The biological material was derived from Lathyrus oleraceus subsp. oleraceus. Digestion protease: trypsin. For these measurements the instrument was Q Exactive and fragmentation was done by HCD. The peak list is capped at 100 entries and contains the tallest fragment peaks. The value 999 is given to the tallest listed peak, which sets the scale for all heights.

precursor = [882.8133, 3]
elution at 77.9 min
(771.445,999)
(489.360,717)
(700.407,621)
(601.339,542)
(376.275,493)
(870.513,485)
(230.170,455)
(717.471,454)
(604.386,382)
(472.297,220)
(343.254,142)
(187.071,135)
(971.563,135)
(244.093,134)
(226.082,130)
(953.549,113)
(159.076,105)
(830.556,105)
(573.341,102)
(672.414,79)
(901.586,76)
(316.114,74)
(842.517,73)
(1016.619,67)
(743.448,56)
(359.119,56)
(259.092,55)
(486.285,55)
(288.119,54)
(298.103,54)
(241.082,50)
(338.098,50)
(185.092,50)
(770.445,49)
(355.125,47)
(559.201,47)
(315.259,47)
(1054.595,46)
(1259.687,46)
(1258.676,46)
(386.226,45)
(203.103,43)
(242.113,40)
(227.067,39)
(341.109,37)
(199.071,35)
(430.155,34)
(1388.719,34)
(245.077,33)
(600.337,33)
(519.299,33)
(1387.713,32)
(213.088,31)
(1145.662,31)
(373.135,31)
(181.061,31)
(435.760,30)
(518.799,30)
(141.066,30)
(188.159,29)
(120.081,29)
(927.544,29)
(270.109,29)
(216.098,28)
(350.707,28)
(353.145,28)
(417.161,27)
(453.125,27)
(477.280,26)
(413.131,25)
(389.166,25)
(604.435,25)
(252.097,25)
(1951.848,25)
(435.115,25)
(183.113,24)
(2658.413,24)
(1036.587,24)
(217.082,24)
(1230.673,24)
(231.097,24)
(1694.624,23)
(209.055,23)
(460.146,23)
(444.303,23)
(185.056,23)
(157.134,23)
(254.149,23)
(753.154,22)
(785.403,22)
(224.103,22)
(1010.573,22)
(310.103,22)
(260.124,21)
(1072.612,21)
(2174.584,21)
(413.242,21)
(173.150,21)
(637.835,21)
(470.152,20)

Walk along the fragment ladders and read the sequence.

Charge 3+ and m/z 882.8133 put the neutral mass of the precursor at 2645.418 Da.

y ladder as read from the C-terminus, with water plus a proton (19.018) as the base:
y1 376.275: +357.257 = K(+229.16)
y2 489.360: +113.085 = L/I
y3 604.386: +115.026 = D
y4 717.471: +113.085 = L/I
y5 830.556: +113.085 = L/I
y6 901.586: +71.030 = A
y7 1016.619: +115.033 = D
y8 1145.662: +129.043 = E
From the last y ion to the whole peptide (MH+): 1500.76 = an unassigned stretch

From the N-terminus, the b series, with one proton (1.007) as its origin:
b1 343.254: +342.247 = L/I with the terminal +229.16
b2 472.297: +129.043 = E
b3 601.339: +129.042 = E
b4 700.407: +99.068 = V
b5 771.445: +71.038 = A
b6 870.513: +99.068 = V
b7 971.563: +101.050 = T
b8 1072.612: +101.049 = T
b(n) 1258.676: +186.064 = perhaps W, or A + D, or E + G (order unknown)
b(n) 1387.713: +129.037 = E

From b 1387.713, y 1145.662 and the neutral mass: 114.06 = N

These steps get as far as (+229.16)-LEEVAVTT[186.064 Da]ENEDALLDLK(+229.16), leaving the gaps open. L is written for L/I.

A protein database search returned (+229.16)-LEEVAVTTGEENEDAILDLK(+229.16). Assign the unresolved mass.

186.064 Da is GE, whose residues add up to 186.064.
Whole peptide: calculated 2645.405 Da, measured 2645.418.

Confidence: 0.99
Assigned peaks: 141.066 = internal TG-H2O; 159.076 = internal TG; 185.092 = internal TT-H2O; 187.071 = internal GE; 203.103 = internal TT; 216.098 = internal EN-CO; 217.082 = internal ED-CO; 226.082 = internal EN-H2O; 227.067 = internal ED-H2O; 230.170 = whole tag; 231.097 = internal EE-CO; 241.082 = internal EE-H2O; 242.113 = internal TTG-H2O; 244.093 = internal EN; 245.077 = internal ED; 259.092 = internal EE; 260.124 = internal TTG; 270.109 = internal TGE-H2O; 288.119 = internal TGE; 298.103 = internal GEE-H2O; 315.259 = a1+; 316.114 = internal GEE; 341.109 = internal NED-H2O; 343.254 = b1+; 355.125 = internal EEN-H2O; 359.119 = internal NED; 373.135 = internal EEN; 376.275 = y1+; 389.166 = internal TTGE; 413.242 = internal DAIL; 417.161 = internal TGEE; 430.155 = internal GEEN; 444.303 = a2+; 472.297 = b2+; 489.360 = y2+; 601.339 = b3+; 604.386 = y3+; 672.414 = a4+; 700.407 = b4+; 717.471 = y4+; 743.448 = a5+; 771.445 = b5+; 830.556 = y5+; 842.517 = a6+; 870.513 = b6+; 901.586 = y6+; 953.549 = b7-H2O+; 971.563 = b7+; 1016.619 = y7+; 1054.595 = b8-H2O+; 1072.612 = b8+; 1145.662 = y8+; 1230.673 = a10+; 1258.676 = b10+; 1259.687 = b10+ isotope; 1387.713 = b11+; 1388.719 = b11+ isotope